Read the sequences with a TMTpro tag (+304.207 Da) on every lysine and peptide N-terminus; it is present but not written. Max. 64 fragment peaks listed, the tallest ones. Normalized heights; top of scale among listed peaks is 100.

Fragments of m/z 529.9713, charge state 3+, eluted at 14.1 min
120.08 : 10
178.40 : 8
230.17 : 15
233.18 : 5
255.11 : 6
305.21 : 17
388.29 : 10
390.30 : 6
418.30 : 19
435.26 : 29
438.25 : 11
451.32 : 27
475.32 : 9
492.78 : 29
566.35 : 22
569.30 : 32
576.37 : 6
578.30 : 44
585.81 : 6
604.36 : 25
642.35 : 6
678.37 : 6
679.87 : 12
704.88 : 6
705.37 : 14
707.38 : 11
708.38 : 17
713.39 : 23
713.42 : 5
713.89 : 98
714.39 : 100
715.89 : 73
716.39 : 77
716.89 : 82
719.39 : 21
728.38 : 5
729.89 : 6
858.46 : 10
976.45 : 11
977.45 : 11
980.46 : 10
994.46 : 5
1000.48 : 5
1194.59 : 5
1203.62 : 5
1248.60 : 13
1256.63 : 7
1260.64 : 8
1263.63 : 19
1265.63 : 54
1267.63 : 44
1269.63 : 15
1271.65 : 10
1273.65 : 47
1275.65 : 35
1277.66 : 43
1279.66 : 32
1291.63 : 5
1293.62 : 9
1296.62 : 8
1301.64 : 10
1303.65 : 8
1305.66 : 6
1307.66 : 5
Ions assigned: 451.32 y(1) +K, 566.35 y(2) +D, 713.42 y(3) +F, 435.26 y(4)++ +R, 492.78 y(5)++ +D, 585.81 y(7)++ +GE, 418.30 b(1) +I, 475.32 b(2) +G, 604.36 b(3) +E, 719.39 b(4) +D, 438.25 b(5)++ +R, 569.30 b(7)++ +FD, 858.46 b(5)-NH3, 390.30 a(1), 576.37 a(3), 120.08 immonium F, 305.21 whole tag
Plausible peptides:
#1 IGEDRFDK | 0.99
Elemental formula: C58[13C]14H116N14[15N]4O21
Calculated monoisotopic mass: 1586.8914 Da
Share of listed intensity explained: 21%
Cleavages seen: 7 of 7
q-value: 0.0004
Source protein: Stress protein DDR48 (DDR48, P18899)
Organism: Saccharomyces cerevisiae
Residues whose order the peaks leave open: none

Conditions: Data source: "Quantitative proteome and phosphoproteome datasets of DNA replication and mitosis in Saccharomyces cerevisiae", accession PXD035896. The sample is from Saccharomyces cerevisiae. Experimental condition: strain: W303; material: cells; genotype: wild type; medium: YEPD (yeast extract, peptone, glucose); method: TMT isobaric labelling. enzyme=trypsin. Tandem mass spectra were obtained by HCD.